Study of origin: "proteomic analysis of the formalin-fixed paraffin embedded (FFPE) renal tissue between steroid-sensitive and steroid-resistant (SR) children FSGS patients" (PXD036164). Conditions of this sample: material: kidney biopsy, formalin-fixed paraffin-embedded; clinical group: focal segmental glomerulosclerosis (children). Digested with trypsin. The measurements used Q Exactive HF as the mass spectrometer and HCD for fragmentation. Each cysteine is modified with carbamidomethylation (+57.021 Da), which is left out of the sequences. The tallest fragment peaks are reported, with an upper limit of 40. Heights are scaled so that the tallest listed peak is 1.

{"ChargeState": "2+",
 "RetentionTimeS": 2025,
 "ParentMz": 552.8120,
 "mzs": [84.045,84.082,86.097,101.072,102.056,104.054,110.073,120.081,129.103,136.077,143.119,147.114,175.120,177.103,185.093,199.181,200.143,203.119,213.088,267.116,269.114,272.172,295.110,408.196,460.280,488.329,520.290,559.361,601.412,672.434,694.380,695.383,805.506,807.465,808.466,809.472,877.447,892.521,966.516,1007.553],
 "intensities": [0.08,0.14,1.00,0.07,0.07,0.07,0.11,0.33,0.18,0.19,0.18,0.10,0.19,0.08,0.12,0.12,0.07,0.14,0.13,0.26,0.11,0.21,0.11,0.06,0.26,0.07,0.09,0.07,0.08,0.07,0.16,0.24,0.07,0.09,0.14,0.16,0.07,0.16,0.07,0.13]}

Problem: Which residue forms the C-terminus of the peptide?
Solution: Arginine (R).

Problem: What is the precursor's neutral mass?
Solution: Computed: 1103.609 Da. Method: (m/z − 1.00728) × 2.

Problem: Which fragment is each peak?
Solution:
86.097  immonium L/I
120.081  immonium F
175.120  y1
185.093  a2
213.088  b2
488.329  y4
601.412  y5
805.506  y7
892.521  y8
1007.553  y9

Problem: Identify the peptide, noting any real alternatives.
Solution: PDSGFLLVTR
Confidence: confident

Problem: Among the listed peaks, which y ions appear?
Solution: y1, y4, y5, y7, y8 and y9.

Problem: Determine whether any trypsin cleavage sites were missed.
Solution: Count: 0.

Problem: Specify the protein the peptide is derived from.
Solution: Cadherin-16 (CDH16, O75309), residues 73 to 82.